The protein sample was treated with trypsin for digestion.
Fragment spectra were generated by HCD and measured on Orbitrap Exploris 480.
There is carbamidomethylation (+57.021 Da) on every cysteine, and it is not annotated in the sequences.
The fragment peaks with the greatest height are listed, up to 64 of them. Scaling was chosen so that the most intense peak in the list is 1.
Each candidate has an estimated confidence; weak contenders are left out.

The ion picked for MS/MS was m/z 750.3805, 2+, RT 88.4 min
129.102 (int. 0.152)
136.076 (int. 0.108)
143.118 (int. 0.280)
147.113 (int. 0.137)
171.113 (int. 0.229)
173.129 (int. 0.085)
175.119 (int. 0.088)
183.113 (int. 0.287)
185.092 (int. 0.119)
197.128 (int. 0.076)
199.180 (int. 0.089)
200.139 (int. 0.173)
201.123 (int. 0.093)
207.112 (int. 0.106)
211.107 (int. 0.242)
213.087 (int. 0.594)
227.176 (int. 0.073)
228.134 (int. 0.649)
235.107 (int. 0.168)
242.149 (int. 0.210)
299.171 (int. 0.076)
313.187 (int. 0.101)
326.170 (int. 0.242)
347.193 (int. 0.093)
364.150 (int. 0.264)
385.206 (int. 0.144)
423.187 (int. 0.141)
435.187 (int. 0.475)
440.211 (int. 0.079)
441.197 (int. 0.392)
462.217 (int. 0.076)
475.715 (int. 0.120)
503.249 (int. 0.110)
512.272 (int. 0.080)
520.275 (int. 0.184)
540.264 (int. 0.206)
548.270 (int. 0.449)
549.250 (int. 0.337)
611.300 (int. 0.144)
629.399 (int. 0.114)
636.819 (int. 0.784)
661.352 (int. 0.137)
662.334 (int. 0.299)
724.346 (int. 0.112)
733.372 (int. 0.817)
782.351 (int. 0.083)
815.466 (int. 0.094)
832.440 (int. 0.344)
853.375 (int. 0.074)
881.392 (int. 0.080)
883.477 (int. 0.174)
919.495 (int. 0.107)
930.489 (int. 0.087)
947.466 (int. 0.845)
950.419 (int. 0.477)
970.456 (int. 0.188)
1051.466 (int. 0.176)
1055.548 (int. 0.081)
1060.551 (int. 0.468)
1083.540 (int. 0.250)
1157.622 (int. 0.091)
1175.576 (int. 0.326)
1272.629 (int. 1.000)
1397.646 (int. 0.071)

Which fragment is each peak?
129.102: y1-H2O, 143.118: int VA-CO, 147.113: y1, 171.113: int VA, 173.129: int IS-CO, 183.113: int IS-H2O, 185.092: int PD-CO, 200.139: a2, 201.123: int IS, 211.107: b2-NH3, 213.087: int PD, 228.134: b2, 326.170: int PDI, 347.193: y3, 423.187: b4-NH3, 440.211: b4, 441.197: int PDID, 462.217: y4, 540.264: int PDIDV, 549.250: y5, 611.300: int PDIDVA, 636.819: y12(2+), 662.334: y6, 733.372: y7, 832.440: y8, 947.466: y9, 1060.551: y10, 1175.576: y11, 1272.629: y12

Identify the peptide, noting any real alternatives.
LNPDIDVAISDAEK
Confidence in the match: 0.99
Lower-ranked matches: -
Probable second peptide in the scan: ELDRDLNGGLITPEEADYAR/3 at m/z 749.70, with 175.119: y1, 950.419: y8, 970.456: b9, 1051.466: y9, 1083.540: b10